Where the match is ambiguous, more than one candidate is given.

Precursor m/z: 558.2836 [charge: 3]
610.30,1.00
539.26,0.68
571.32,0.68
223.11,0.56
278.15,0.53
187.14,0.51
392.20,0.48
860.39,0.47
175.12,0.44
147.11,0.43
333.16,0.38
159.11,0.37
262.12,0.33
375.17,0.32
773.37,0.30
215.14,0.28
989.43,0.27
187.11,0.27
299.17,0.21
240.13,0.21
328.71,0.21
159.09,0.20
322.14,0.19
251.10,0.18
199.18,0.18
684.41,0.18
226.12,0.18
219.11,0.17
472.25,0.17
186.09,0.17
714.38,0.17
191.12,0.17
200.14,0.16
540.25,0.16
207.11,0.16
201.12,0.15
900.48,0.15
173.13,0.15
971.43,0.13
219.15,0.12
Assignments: 147.11 -> y1 +K, 278.15 -> y2 +M, 392.20 -> y3 +N, 539.26 -> y4 +F, 610.30 -> y5 +A, 773.37 -> y6 +Y, 860.39 -> y7 +S, 989.43 -> y8 +E, 187.11 -> b2 +VS, 571.32 -> b6, 684.41 -> b7 +L, 900.48 -> b9 +ES, 375.17 -> y3-NH3, 971.43 -> y8-H2O, 240.13 -> b3-H2O, 159.11 -> a2, 186.09 -> int NA, 191.12 -> int AF-CO, 200.14 -> int AK, 219.11 -> int AF, 223.11 -> int SY-CO, 251.10 -> int SY, 262.12 -> int FN, 299.17 -> int NAL, 322.14 -> int SYA, 333.16 -> int AFN
Call: VSAKNALESYAFNMK [almost certain]
Mods: none
Calculated monoisotopic mass: 1671.8290 Da
Organism: Equus caballus
Observed mass: 1671.829 Da

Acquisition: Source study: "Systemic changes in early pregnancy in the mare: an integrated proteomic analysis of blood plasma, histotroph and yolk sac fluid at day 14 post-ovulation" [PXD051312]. Sample source (organism): Equus caballus. Proteolytic enzyme: trypsin. Peptide fragmentation: HCD.